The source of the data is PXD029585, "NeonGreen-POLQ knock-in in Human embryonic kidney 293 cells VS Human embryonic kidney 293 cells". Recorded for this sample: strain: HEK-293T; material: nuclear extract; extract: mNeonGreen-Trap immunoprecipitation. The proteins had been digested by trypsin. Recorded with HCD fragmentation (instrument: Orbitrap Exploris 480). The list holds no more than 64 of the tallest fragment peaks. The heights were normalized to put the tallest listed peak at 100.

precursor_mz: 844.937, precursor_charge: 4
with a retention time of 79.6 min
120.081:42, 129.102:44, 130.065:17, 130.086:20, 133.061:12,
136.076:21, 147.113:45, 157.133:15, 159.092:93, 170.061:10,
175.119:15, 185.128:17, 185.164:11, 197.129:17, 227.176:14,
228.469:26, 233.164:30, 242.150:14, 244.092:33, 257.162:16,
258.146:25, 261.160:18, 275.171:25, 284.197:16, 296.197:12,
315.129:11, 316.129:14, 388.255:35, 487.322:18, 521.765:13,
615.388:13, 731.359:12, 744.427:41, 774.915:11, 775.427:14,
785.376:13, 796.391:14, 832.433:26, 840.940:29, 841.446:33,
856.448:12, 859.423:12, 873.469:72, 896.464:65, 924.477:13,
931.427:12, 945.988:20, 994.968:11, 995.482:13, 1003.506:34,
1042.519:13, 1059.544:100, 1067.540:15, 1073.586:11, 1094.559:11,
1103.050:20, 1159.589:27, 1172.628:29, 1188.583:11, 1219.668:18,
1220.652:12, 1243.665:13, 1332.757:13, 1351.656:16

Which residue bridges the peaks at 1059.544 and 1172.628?
A gap of 113.084 fits leucine or isoleucine (L/I), residue mass 113.084.

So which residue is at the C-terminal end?
K (lysine).

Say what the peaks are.
- 1059.544: y8
- 159.092: Imm-W
- 873.469: y7
- 896.464: b15++
- 147.113: y1
- 129.102: y1-H2O
- 120.081: Imm-F
- 744.427: y6
- 388.255: y3
- 1003.506: b17++
- 244.092: internal DQ
- 233.164: a2
- 1172.628: y9
- 1159.589: b20++
- 832.433: b14++
- 258.146: y2-NH3
- 275.171: y2
- 136.076: Imm-Y
- 130.086: y1-NH3
- 1103.050: b19++
- 945.988: b16++
- 487.322: y4
- 1219.668: b10
- 261.160: b2
- 185.128: internal AL
- 197.129: internal PV
- 257.162: y2-H2O
- 157.133: internal AL-CO
- 1067.540: b18++
- 796.391: b6
- 316.129: internal WE
- 242.150: internal LQ
- 924.477: b7
- 1243.665: y10
- 521.765: y8-NH3++
- 1042.519: y8-NH3
- 1332.757: b11
- 615.388: y5
- 296.197: internal PVV
- 856.448: y7-NH3
- 315.129: internal DQA
- 774.915: b13++
- 1094.559: b19-NH3++

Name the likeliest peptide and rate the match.
LFDEKYKPVVLTDDQVDQALWEEQVLQK (99%)

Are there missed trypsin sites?
Yes; the enzyme missed 1, after K5.

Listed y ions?
y1, y2, y3, y4, y5, y6, y7, y8, y9 and y10.